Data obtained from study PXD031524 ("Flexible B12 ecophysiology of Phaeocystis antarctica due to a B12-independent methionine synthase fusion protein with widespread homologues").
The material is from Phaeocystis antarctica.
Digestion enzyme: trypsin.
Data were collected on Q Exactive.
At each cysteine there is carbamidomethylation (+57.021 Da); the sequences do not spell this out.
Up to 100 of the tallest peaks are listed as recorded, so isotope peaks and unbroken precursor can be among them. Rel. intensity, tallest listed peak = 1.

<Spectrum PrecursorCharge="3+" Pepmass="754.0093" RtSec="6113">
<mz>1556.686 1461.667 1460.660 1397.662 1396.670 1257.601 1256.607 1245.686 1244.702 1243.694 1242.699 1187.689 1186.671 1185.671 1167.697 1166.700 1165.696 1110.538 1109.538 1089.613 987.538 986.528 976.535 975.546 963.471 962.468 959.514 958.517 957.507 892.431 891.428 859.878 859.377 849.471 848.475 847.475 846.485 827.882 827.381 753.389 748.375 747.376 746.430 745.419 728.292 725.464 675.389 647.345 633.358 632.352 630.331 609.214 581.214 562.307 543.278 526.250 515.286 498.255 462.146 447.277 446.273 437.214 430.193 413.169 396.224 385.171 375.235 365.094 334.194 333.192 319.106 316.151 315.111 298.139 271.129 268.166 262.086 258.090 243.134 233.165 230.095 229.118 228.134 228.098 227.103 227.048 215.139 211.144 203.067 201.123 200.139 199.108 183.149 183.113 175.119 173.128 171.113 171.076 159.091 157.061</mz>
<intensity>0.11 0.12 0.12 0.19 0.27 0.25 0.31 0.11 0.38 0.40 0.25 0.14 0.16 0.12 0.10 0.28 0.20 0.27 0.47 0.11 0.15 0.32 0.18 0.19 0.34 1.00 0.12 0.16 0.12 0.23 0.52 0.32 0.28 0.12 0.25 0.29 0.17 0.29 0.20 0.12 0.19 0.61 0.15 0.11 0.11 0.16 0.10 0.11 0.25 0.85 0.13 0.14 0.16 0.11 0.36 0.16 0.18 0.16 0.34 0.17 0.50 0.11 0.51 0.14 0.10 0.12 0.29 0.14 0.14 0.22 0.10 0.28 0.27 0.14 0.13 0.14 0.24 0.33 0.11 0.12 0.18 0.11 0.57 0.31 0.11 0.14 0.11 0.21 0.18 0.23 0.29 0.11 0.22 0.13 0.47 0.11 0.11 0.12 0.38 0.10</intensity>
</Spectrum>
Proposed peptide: no reliable match
Measured neutral mass: 2259.006 Da